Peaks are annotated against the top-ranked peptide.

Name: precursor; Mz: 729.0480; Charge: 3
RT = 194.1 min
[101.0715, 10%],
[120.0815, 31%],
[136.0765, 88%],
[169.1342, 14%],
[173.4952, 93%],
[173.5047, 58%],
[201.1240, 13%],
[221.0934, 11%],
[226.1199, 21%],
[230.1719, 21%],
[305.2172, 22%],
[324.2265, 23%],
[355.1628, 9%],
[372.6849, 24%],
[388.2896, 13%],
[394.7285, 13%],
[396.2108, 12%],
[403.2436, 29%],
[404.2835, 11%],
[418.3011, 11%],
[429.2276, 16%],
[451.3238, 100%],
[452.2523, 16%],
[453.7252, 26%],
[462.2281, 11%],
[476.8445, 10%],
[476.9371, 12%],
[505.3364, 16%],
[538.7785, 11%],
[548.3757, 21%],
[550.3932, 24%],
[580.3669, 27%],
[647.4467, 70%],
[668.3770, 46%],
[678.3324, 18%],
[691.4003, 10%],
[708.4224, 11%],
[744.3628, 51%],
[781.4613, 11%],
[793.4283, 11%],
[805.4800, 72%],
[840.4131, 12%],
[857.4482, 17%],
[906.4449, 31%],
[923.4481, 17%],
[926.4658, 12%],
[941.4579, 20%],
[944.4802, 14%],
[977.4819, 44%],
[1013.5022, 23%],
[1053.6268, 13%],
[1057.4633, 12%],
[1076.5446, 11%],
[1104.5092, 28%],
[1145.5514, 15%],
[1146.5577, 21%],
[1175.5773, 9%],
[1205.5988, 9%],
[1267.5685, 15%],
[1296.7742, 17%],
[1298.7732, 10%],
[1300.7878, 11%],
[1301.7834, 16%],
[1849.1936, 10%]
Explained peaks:
mz,ion
101.0715,immonium Q
136.0765,immonium Y
305.2172,cleaved tag
355.1628,int(PQE)
394.7285,y4-NH3++
403.2436,y4++
451.3238,y1
452.2523,b1
580.3669,y2
691.4003,y3-NH3
708.4224,y3
744.3628,b3
805.4800,y4
857.4482,b4
926.4658,b5-H2O
944.4802,b5
1104.5092,b6
1267.5685,b7
Putative peptide: [+304.2071]-M[+15.9949]YELSC[+57.0215]YLPQEK[+304.2071] [0.99]
Modified residues: a TMTpro tag on the N-terminus, oxidation on M1, carbamidomethylation on C6 and a TMTpro tag on K12
Formula: C85[13C]14H155N17[15N]4O29S2
Backbone bonds with an ion: 10 of 11
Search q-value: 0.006
From protein: Myoferlin (Myof, Q69ZN7)
Residues: 1592-1603
Taxon: Mus musculus
Observed mass: 2184.122 Da
Residues whose order the peaks leave open: Y2-E3
Likely co-fragmented peptide: [+304.2071]-YNEETFGYEVPVK[+304.2071] [z=3] - y2 550.3932, y3 647.4467, b4 840.4131, b5 941.4579, b7 1145.5514

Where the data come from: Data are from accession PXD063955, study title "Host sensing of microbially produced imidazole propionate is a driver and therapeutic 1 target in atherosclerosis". Biological source: Mus musculus. Cells lysed in 2% SDS/TCEP buffer with protease and phosphatase inhibitors, boiled, clarified; protein digested and analysed by LC-MS/MS on an Orbitrap Fusion, likely isobaric-labelled multiplexes with peptide fractions. Proteolytic enzyme: trypsin. Measured on Orbitrap Fusion (HCD).